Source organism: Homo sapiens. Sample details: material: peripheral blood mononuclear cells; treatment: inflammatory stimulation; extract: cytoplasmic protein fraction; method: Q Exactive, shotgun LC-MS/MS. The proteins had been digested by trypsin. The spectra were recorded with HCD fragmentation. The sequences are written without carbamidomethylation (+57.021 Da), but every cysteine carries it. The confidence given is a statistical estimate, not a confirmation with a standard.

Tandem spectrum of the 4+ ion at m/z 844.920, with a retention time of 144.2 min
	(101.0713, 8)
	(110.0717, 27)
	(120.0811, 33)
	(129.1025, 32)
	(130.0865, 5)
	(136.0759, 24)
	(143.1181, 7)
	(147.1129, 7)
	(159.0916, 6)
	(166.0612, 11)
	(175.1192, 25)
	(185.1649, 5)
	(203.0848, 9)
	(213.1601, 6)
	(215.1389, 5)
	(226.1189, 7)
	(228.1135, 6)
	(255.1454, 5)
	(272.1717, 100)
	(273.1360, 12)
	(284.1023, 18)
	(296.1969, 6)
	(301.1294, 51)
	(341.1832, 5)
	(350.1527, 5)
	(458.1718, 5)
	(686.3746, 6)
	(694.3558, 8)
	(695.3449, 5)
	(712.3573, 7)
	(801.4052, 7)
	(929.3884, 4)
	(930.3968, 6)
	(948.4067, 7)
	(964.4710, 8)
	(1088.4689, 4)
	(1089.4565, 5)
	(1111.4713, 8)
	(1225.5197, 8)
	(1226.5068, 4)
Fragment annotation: {"175.1192": "y1 +R", "272.1717": "y2 +P", "686.3746": "y6", "801.4052": "y7 +D", "964.4710": "y8 +Y", "301.1294": "b2 +YH", "255.1454": "y2-17", "273.1360": "a2", "185.1649": "int(VL-28)", "213.1601": "int(VL)", "226.1189": "int(PGA)", "341.1832": "int(PDK)", "712.3573": "int(PDKNKE)", "110.0717": "imm(H)", "120.0811": "imm(F)", "136.0759": "imm(Y)"}
Peptide matches: {"YHPDKNKEPGAEEKFKEIAEAYDVLSDPR with an M+1 precursor": "60%", "something unlisted": "40%"}
Precursor neutral mass: 3375.651 Da (M+1 peak)